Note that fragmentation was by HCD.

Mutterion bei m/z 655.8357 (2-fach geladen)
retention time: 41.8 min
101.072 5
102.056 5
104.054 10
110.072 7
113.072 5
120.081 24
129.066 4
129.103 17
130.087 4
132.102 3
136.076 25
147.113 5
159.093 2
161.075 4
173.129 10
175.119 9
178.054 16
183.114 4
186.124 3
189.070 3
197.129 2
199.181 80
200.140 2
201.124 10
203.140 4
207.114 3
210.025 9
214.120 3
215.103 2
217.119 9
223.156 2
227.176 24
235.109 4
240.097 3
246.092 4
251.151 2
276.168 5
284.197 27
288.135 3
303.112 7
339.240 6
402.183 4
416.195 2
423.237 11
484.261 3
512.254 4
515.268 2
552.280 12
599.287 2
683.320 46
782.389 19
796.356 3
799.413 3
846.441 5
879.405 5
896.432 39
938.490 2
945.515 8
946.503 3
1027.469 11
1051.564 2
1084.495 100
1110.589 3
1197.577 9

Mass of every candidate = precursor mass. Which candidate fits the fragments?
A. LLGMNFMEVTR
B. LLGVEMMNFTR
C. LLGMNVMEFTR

C
b and y ion matches: 10 for A, 9 for B and 13 for C.

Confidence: 0.99
Fragment ions:
1084.495 → y9
199.181 → a2
683.320 → y5
896.432 → y7
284.197 → b3
120.081 → imm F
227.176 → b2
782.389 → y6
552.280 → y4
423.237 → y3
1027.469 → y8
104.054 → imm M
1197.577 → y10
175.119 → y1
303.112 → int GMN
102.056 → imm E
276.168 → y2
879.405 → y7-NH3
512.254 → b5-NH3
402.183 → int GMNV
246.092 → int MN
161.075 → int GM-CO
189.070 → int GM
186.124 → int NV-CO
214.120 → int NV
599.287 → y10++
416.195 → int LGMN